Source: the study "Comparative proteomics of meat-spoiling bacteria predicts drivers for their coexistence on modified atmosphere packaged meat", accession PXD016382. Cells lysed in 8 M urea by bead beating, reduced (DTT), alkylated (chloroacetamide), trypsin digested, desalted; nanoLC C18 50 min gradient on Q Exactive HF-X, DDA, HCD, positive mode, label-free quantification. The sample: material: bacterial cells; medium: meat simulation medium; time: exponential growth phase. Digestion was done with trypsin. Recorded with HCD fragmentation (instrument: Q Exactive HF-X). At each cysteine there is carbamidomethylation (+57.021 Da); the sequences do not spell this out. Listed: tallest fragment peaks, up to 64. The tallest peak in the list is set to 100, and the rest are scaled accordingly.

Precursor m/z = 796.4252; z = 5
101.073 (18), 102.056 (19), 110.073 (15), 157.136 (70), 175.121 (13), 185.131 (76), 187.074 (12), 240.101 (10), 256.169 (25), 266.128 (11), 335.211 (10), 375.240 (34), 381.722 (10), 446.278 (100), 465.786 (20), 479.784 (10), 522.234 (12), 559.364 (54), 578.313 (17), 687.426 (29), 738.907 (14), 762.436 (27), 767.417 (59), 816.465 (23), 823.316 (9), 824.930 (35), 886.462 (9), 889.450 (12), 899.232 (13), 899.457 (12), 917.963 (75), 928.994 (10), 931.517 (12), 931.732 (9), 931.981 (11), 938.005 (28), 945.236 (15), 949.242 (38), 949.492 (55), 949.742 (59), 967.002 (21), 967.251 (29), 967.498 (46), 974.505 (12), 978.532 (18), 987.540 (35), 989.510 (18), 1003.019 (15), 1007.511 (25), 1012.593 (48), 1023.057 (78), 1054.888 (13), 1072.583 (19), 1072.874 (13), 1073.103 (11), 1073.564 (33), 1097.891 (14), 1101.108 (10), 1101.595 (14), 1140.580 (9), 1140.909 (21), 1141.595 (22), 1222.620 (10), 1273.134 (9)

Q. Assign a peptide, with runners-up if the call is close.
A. LAAIQHQPVTYVLTHDSVAVGEDGPTHEPVEQLASLR
Confidence in the match: firm
Could also be: -

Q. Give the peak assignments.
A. imm Q at 101.073, imm E at 102.056, imm H at 110.073, a2 at 157.136, y1 at 175.121, b2 at 185.131, internal GE at 187.074, b3 at 256.169, internal QH at 266.128, y6-H2O^2 at 335.211, y3 at 375.240, b7^2 at 381.722, y4 at 446.278, b9^2 at 479.784, y5 at 559.364, y6 at 687.426, y13^2 at 738.907, b7 at 762.436, y14^2 at 767.417, y7 at 816.465, y15^2 at 824.930, y25^3 at 886.462, y16^2 at 889.450, y17^2 at 917.963, b17-H2O^2 at 928.994, b17^2 at 938.005, y18^2 at 967.498, b18-H2O^2 at 978.532, b18^2 at 987.540, b28^3 at 989.510, y19^2 at 1003.019, y28^3 at 1007.511, y9 at 1012.593, b19^2 at 1023.057, b30^3 at 1054.888, b31^3 at 1097.891, b21^2 at 1101.108, b32^3 at 1140.580, b32^3 iso1 at 1140.909

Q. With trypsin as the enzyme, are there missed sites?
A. None were missed.

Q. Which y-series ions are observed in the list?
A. y1, y3, y4, y5, y6, y7, y9, y13, y14, y15, y16, y17, y18, y19, y25 and y28.

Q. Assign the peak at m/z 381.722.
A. Assignment for m/z 381.722: b7^2, i.e. the first 7 residues (LAAIQHQ), charge 2+.

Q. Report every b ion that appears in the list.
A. b2, b3, b7, b9, b17, b18, b19, b21, b28, b30, b31 and b32.